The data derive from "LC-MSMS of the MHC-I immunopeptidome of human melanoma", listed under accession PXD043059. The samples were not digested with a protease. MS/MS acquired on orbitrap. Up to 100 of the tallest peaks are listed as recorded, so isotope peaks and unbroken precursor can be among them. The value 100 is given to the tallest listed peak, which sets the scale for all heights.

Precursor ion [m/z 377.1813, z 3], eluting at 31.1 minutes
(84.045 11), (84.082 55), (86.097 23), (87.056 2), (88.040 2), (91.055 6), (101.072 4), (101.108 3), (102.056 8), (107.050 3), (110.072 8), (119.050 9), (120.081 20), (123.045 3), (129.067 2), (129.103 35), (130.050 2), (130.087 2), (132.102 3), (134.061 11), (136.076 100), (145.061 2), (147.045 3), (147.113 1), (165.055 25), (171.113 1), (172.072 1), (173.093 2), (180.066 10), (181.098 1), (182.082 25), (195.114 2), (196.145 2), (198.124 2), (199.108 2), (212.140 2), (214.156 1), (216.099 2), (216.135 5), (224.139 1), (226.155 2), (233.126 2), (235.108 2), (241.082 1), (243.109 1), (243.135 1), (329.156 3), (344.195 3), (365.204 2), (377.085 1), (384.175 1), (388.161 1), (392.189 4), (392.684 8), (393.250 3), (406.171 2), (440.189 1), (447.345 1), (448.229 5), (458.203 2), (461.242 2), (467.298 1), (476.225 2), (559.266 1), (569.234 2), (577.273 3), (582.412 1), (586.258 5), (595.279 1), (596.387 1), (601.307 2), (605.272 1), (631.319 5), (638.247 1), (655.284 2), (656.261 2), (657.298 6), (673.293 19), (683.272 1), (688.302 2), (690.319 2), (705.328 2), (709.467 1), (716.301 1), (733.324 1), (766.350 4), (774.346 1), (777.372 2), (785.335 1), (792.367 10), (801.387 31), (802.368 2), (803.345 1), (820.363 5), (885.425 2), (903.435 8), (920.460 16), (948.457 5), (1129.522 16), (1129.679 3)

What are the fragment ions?
136.076: imm Y | 84.082: imm K-NH3 | 801.387: b7 | 182.082: y1 | 120.081: imm F | 920.460: a8 | 84.045: imm E-H2O | 392.684: b7-NH3++ | 102.056: imm E | 657.298: y5 | 216.135: b2 | 948.457: b8 | 101.072: imm Q | 392.189: b7-H2O++ | 344.195: b3 | 329.156: y5++ | 101.108: a1 | 458.203: int(EGRD) | 198.124: b2-H2O | 199.108: b2-NH3 | 476.225: int(GRDF) | 88.040: imm D

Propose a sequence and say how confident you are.
- KSQEGRDFY (0.98)